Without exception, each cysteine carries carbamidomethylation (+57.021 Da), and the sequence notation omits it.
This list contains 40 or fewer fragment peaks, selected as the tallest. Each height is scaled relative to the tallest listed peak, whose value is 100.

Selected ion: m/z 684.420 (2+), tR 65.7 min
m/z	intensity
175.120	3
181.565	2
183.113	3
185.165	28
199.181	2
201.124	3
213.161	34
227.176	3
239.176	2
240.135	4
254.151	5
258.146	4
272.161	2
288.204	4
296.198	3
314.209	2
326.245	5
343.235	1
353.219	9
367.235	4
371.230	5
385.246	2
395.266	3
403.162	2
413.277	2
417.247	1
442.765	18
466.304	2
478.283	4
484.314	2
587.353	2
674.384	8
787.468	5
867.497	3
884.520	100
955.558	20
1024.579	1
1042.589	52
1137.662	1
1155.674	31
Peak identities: y1 +R 175.120, y2 +L 288.204, y3 +E 417.247, y4 +K[Acetyl] 587.353, y5 +S 674.384, y6 +L 787.468, y7 +P 884.520, y7(2+) 442.765, y8 +A 955.558, y8(2+) 478.283, y9 +S 1042.589, y10 +L 1155.674, b2 +VL 213.161, b3 +L 326.245, b4 +S 413.277, b5 +A 484.314, y7-17 867.497, y9-18 1024.579, y10-18 1137.662, b4-18 395.266, b5-18 466.304, a2 185.165, internal-LS-18 183.113, internal-LL-28 199.181, internal-LS 201.124, internal-LL 227.176, internal-SK[Acetyl]-18 240.135, internal-LSA-18 254.151, internal-SK[Acetyl] 258.146, internal-LSA 272.161, internal-LLS-18 296.198, internal-LLS 314.209, internal-LSK[Acetyl]-18 353.219, internal-LSK[Acetyl] 371.230, internal-LLSA 385.246
Likeliest peptide: VLLSAPLSK[Acetyl]ELR
Certainty: 99%
Mods: acetylation on K9
Chemical formula: C62H110N16O18
Cleavages seen: 10 of 11
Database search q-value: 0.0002
Measured neutral mass: 1366.825 Da
Order not fixed by the main ion series: V1-L2

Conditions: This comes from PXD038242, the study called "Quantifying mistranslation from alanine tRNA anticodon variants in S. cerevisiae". The material is from Saccharomyces cerevisiae. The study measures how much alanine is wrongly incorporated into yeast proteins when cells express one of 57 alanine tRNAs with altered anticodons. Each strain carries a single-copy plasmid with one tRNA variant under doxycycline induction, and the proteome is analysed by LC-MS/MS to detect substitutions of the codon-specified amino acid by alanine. Recorded for this sample: material: cells; medium: medium lacking leucine and uracil. enzyme=trypsin. The measurements used Orbitrap Eclipse as the mass spectrometer and HCD for fragmentation.